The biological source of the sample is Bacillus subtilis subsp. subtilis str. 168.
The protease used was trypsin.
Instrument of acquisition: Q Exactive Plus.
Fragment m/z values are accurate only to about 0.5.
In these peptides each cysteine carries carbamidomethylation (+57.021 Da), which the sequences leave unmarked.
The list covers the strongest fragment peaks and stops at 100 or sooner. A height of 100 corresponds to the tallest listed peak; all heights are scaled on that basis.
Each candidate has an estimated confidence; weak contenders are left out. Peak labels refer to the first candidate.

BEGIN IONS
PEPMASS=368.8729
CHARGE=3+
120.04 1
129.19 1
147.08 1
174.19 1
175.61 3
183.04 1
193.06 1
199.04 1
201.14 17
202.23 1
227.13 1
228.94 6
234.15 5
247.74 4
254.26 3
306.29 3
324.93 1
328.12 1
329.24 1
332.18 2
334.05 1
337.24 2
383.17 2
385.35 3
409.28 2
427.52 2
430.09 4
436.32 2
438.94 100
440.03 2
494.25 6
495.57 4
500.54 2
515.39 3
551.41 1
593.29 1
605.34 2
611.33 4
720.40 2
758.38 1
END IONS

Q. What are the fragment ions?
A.
a2 201.14
y2 234.15
y4^2 247.74
b5^2 306.29
b3 385.35
y7^2 438.94
y4 494.25
y8^2 495.57
b5 611.33

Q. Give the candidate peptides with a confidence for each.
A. DLRPEFLSK, probability 99%

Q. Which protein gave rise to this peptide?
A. IrrE N-terminal-like domain-containing protein (Q84BM7), residues 26 to 34.

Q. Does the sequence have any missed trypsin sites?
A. It has none.

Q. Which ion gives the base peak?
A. What appears at m/z 438.94 is y7^2, namely the last 7 residues (RPEFLSK), charge 2+.